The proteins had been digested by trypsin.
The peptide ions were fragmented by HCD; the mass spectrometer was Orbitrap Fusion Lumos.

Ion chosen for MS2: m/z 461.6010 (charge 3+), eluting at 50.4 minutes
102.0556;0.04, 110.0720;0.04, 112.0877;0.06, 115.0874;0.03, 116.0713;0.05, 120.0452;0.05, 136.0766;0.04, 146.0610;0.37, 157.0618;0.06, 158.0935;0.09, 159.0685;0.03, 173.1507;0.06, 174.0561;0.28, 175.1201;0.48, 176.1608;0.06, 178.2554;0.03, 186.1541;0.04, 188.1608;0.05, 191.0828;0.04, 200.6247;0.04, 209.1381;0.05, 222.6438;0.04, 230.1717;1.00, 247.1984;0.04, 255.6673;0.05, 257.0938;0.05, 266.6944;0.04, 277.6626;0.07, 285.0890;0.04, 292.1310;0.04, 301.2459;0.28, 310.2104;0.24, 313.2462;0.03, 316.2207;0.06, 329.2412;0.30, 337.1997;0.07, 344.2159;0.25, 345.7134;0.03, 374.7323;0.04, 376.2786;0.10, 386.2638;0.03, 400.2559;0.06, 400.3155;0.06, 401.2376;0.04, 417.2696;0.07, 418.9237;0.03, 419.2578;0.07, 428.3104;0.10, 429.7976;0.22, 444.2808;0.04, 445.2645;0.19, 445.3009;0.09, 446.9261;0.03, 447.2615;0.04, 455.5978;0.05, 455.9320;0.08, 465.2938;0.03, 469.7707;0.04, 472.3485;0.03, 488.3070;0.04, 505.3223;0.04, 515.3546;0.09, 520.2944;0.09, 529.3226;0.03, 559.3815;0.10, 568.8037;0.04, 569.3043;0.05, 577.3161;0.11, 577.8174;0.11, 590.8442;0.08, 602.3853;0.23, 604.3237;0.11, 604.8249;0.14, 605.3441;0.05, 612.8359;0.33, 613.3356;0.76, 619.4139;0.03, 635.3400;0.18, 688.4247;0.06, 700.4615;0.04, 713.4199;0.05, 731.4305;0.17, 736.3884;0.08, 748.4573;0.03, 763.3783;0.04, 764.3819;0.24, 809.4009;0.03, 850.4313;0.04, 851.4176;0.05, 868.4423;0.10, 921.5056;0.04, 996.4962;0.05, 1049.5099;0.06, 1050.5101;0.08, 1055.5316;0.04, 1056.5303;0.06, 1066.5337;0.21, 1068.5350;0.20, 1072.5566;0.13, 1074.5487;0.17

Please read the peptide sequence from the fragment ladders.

The precursor ion at m/z 461.6010 carries charge 3+, so its neutral mass is 1381.781 Da.

y ions: C-terminus first, starting mass water plus a proton (19.018):
y1 175.1201: +156.1023 = R
y3 619.4139: +444.2938 = a gap that could be K(+229.16) + S
y4 748.4573: +129.0434 = E
Last y -> MH+ (whole peptide): 634.33 = a stretch that the mass alone does not identify

b ladder from the N-terminus, baseline proton = 1.007:
b1 344.2159: +343.2086 = N with the terminal +229.16
b2 445.2645: +101.0486 = T
b3 635.3400: +190.0755 = W(+3.99)
b4 764.3819: +129.0419 = E
b5 851.4176: +87.0357 = S
Between the last b ion and the whole peptide (MH+ - H2O): 513.36 = a gap that could be K(+229.16) + R

The complement of y 175.1201 lies 357.26 from b 851.4176: K(+229.16)

Record: peptide [TMT6plex]-NTW[Trp->Kynurenin]ESK[TMT6plex]R, matched; mass 1381.772 Da, calculated.

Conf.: highly likely
Fragment matches:
immonium E: 102.0556
immonium R-NH3: 112.0877
y1-NH3+: 158.0935
y1+: 175.1201
whole tag: 230.1717
y2++: 266.6944
y3++: 310.2104
a1+: 316.2207
b1+: 344.2159
y4++: 374.7323
a2+: 417.2696
b2+: 445.2645
p-H2O+++: 455.5978
p-H2O+++ M+1: 455.9320
y5++: 469.7707
y2-NH3+: 515.3546
y6++: 520.2944
y3-NH3+: 602.3853
y3+: 619.4139
b3+: 635.3400
y4-NH3+: 731.4305
a4+: 736.3884
y4+: 748.4573
b4+: 764.3819
b5+: 851.4176
y5-NH3+: 921.5056